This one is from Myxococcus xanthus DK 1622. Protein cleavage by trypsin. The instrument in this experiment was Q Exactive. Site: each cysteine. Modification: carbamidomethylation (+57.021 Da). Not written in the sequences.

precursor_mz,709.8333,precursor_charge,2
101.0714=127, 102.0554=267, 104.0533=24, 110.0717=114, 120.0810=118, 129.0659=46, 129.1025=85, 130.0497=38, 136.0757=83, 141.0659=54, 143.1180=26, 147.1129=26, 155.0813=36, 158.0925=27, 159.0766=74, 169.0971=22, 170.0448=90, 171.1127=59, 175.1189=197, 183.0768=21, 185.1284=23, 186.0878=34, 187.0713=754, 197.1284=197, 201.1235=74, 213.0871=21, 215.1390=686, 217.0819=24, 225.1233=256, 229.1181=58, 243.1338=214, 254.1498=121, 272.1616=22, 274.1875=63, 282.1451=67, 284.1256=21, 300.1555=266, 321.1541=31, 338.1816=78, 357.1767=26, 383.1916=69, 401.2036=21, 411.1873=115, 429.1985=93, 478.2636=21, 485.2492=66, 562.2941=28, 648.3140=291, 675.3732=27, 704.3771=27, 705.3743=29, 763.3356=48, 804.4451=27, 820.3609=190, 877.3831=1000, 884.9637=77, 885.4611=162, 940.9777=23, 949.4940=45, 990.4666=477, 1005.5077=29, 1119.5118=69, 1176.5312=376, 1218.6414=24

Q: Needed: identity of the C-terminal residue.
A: That is arginine (R).

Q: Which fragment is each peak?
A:
m/z 877.3831: y7
m/z 187.0713: internal-GE
m/z 215.1390: a2
m/z 990.4666: y8
m/z 1176.5312: y10
m/z 648.3140: y4
m/z 102.0554: a1
m/z 300.1555: b3
m/z 225.1233: b2-H2O
m/z 243.1338: b2
m/z 175.1189: y1
m/z 820.3609: y6
m/z 120.0810: immonium F
m/z 411.1873: b4-H2O
m/z 429.1985: b4
m/z 136.0757: immonium Y
m/z 338.1816: y2
m/z 159.0766: internal-GE-CO
m/z 1119.5118: y9
m/z 282.1451: b3-H2O
m/z 485.2492: y3
m/z 171.1127: internal-LG
m/z 763.3356: y5
m/z 321.1541: y2-NH3
m/z 158.0925: y1-NH3
m/z 357.1767: internal-GELG
m/z 143.1180: internal-LG-CO
m/z 272.1616: a3
m/z 401.2036: a4

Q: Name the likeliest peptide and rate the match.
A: ELGELGGDYFYR 0.99

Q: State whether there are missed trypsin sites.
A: Zero missed sites.

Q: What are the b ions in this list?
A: b2, b3 and b4.